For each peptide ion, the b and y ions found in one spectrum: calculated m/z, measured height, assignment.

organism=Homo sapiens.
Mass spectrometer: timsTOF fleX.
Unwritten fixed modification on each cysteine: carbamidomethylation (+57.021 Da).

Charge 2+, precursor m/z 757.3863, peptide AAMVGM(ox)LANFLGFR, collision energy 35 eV
-----
274.1220	19 [b3]
322.1874	54 [y2]
373.1904	38 [b4]
379.2088	44 [y3]
430.2119	24 [b5]
492.2929	25 [y4]
577.2473	16 [b6]
639.3613	14 [y5]
690.3314	22 [b7]
753.4042	48 [y6]
761.3685	57 [b8]
824.4413	100 [y7]
875.4114	26 [b9]
937.5254	44 [y8]
1022.4798	22 [b10]
1084.5608	18 [y9]
1135.5638	43 [b11]
1141.5823	83 [y10]
1192.5853	30 [b12]
1240.6506	5 [y11]
1371.6912	11 [y12]
-----

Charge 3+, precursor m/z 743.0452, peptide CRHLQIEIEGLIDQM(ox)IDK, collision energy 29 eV
-----
439.7180	67 [y7^2]
496.2601	71 [y8^2]
522.2592	100 [y4]
525.7793	87 [b8^2]
589.2921	88 [y10^2]
618.8113	38 [b10^2]
675.3533	66 [b11^2]
765.3447	48 [y6]
789.4089	25 [b13^2]
808.4247	55 [b6]
878.4288	86 [y7]
991.5129	47 [y8]
1048.5343	33 [y9]
1050.5513	17 [b8]
1177.5769	19 [y10]
1179.5939	46 [b9]
-----

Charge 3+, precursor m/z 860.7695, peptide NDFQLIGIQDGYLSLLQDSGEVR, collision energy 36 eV
-----
274.1874	24 [y2]
377.1456	19 [b3]
395.6881	18 [y7^2]
403.2299	15 [y3]
452.2302	22 [y8^2]
460.2514	29 [y4]
505.2041	46 [b4]
508.7722	7 [y9^2]
547.2834	30 [y5]
552.2882	28 [y10^2]
608.8303	14 [y11^2]
618.2882	61 [b5]
662.3104	52 [y6]
690.3619	13 [y12^2]
731.3723	85 [b6]
776.3861	16 [y14^2]
788.3937	26 [b7]
790.3690	100 [y7]
840.4154	32 [y15^2]
896.9574	13 [y16^2]
901.4778	23 [b8]
903.4531	63 [y8]
925.4681	40 [y17^2]
982.0102	20 [y18^2]
1016.5371	12 [y9]
1029.5364	14 [b9]
1038.5522	14 [y19^2]
1102.5815	20 [y20^2]
1103.5691	39 [y10]
1144.5634	9 [b10]
1176.1157	14 [y21^2]
1201.5848	9 [b11]
1216.6532	2 [y11]
1233.6292	3 [y22^2]
1364.6481	11 [b12]
1379.7166	9 [y12]
1477.7322	11 [b13]
1551.7649	5 [y14]
1564.7642	5 [b14]
-----

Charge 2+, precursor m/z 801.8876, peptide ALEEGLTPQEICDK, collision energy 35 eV
-----
422.1704	90 [y3]
443.2137	60 [b4]
500.2351	50 [b5]
535.2545	21 [y4]
613.3192	69 [b6]
664.2971	57 [y5]
714.3668	60 [b7]
889.4084	100 [y7]
990.4561	49 [y8]
1068.5208	42 [b10]
1103.5402	37 [y9]
1160.5616	29 [y10]
1181.6049	18 [b11]
1289.6042	78 [y11]
1341.6355	61 [b12]
1418.6467	24 [y12]
-----

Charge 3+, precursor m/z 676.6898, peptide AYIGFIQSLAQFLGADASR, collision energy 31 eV
-----
235.1077	23 [b2]
333.1881	18 [y3]
348.1918	43 [b3]
418.7167	35 [y8^2]
448.2150	33 [y4]
519.2521	27 [y5]
552.2817	21 [b5]
576.2736	100 [y6]
665.3657	28 [b6]
689.3577	32 [y7]
793.4243	21 [b7]
812.4281	24 [y15^2]
836.4261	22 [y8]
880.4564	31 [b8]
897.4809	18 [y17^2]
964.4847	39 [y9]
993.5404	6 [b9]
1035.5217	26 [y10]
1064.5775	17 [b10]
1192.6361	22 [b11]
1235.6378	21 [y12]
1339.7045	24 [b12]
1363.6964	19 [y13]
-----

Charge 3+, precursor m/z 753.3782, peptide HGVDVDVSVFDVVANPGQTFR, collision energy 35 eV
-----
353.1876	67 [y6^2]
410.2090	31 [y7^2]
445.7276	50 [y8^2]
454.7273	48 [b9^2]
495.2618	50 [y9^2]
508.2514	31 [b5]
528.2615	31 [b10^2]
551.2936	17 [y4]
585.7749	44 [b11^2]
608.3151	16 [y5]
623.2784	50 [b6]
635.3091	33 [b12^2]
675.8437	32 [y12^2]
684.8433	42 [b13^2]
705.3679	100 [y6]
720.3619	38 [b14^2]
722.3468	48 [b7]
777.3834	14 [b15^2]
809.3788	14 [b8]
819.4108	69 [y7]
890.4479	40 [y8]
908.4472	54 [b9]
989.5163	79 [y9]
1055.5156	31 [b10]
1088.5847	12 [y10]
1170.5426	33 [b11]
1203.6117	11 [y11]
1269.6110	8 [b12]
1439.7166	5 [b14]
-----

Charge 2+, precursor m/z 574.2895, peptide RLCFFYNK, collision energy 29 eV
-----
261.1557	17 [y2]
270.1924	5 [b2]
424.2191	12 [y3]
430.2231	10 [b3]
571.2875	4 [y4]
577.2915	20 [b4]
718.3559	6 [y5]
724.3599	100 [b5]
878.3865	4 [y6]
887.4233	76 [b6]
991.4706	3 [y7]
1001.4662	30 [b7]
-----

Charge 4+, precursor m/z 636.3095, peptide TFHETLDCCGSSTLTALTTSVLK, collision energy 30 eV
-----
386.1823	28 [b3]
467.2844	59 [y9^2]
547.3450	33 [y5]
611.2368	91 [b10^2]
616.2726	31 [b5]
648.3926	100 [y6]
654.7528	36 [b11^2]
698.2688	35 [b12^2]
729.3566	26 [b6]
761.4767	55 [y7]
832.5139	30 [y8]
844.3835	32 [b7]
933.5615	32 [y9]
1221.4663	43 [b10]
1308.4983	13 [b11]
1609.6621	22 [b14]
-----

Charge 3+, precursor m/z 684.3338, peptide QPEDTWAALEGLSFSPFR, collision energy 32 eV
-----
419.2401	30 [y3]
506.2722	36 [y4]
520.2640	56 [y9^2]
612.3246	47 [y11^2]
653.3406	69 [y5]
740.3726	100 [y6]
740.8828	29 [y13^2]
757.3151	15 [b6]
828.3522	31 [b7]
853.4567	25 [y7]
899.3894	13 [b8]
910.4781	77 [y8]
1012.4734	24 [b9]
1039.5208	29 [y9]
1141.5160	39 [b10]
1152.6047	29 [y10]
1198.5375	25 [b11]
-----

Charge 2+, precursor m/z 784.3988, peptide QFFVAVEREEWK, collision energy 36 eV
-----
333.1921	100 [y2]
423.2027	75 [b3]
522.2711	51 [b4]
593.3082	38 [b5]
692.3766	24 [b6]
821.4192	36 [b7]
876.4210	23 [y6]
975.4894	80 [y7]
1046.5265	37 [y8]
1145.5950	42 [y9]
1235.6055	9 [b10]
1292.6633	57 [y10]
1421.6848	8 [b11]
-----